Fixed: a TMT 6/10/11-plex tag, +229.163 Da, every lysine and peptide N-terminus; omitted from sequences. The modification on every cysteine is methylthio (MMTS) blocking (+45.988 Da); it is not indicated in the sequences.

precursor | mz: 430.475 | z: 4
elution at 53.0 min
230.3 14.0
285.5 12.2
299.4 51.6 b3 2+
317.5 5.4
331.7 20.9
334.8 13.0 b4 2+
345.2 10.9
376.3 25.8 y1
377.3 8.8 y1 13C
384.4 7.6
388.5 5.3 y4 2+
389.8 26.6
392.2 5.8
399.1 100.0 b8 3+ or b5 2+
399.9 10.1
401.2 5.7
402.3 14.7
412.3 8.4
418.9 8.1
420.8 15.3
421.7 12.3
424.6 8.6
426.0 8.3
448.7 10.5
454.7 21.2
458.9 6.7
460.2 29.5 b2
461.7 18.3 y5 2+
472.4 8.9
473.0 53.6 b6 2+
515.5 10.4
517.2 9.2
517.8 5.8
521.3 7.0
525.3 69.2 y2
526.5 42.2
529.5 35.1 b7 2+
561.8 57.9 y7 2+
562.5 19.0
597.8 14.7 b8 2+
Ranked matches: {"TEHAEFLHCK": "confident, 99%"}
Modified residues: only the fixed ones
Monoisotopic mass: 1717.8686 Da
Explained intensity: 59%
Bonds covered: 8 of 9
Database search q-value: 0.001
Taxon: Homo sapiens
Neutral mass: 1717.871 Da
Order taken from the database: T1-E2

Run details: Sampled organism(s): Homo sapiens. Proteolysis: trypsin. How were the spectra acquired? On Orbitrap Fusion Lumos, using CID. MS2 resolution: low (0.5 m/z tolerance).